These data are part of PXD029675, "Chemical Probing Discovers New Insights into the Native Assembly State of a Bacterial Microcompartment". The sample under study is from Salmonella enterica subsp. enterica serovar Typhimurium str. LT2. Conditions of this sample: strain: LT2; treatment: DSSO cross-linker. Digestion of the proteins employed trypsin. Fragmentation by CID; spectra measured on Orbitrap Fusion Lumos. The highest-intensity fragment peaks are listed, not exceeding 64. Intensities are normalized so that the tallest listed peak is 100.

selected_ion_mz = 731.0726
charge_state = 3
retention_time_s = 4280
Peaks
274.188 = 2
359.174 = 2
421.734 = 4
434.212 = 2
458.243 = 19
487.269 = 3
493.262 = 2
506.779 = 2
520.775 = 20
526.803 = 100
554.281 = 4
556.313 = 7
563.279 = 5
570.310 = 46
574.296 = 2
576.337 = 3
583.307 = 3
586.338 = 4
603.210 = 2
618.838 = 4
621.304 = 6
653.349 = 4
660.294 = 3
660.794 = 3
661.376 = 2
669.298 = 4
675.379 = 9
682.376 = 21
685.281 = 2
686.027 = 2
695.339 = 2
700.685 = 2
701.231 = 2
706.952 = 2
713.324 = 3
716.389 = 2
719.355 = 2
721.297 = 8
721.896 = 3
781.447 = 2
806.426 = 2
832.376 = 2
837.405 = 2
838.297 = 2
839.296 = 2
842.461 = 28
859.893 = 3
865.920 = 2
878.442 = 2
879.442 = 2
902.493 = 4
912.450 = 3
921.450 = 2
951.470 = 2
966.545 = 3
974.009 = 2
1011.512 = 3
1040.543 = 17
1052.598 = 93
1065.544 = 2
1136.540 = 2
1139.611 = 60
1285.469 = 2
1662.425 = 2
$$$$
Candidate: VC(+57.02)VVKPDELVPLPGDLALEK [probable]
Mods: carbamidomethylation on C2
Calculated mass: 2190.1970 Da
Error: -0.5 ppm
Cleavages seen: 7 of 19
Precursor neutral mass: 2190.196 Da
Order taken from the database: V1-V3, P6-L9, P13-K20
Labelled peaks: [(842.461, "y8"), (421.734, "y8++"), (1052.598, "y10 +PL"), (526.803, "y10++"), (576.337, "y11++ +V"), (359.174, "b3 +VC(+57.02)V"), (458.243, "b4 +V"), (586.338, "b5 +K"), (1040.543, "b9"), (520.775, "b9++"), (1139.611, "b10 +V"), (570.310, "b10++"), (618.838, "b11++ +P"), (675.379, "b12++ +L"), (487.269, "C(+57.02)VVK internal"), (554.281, "PDELV internal")]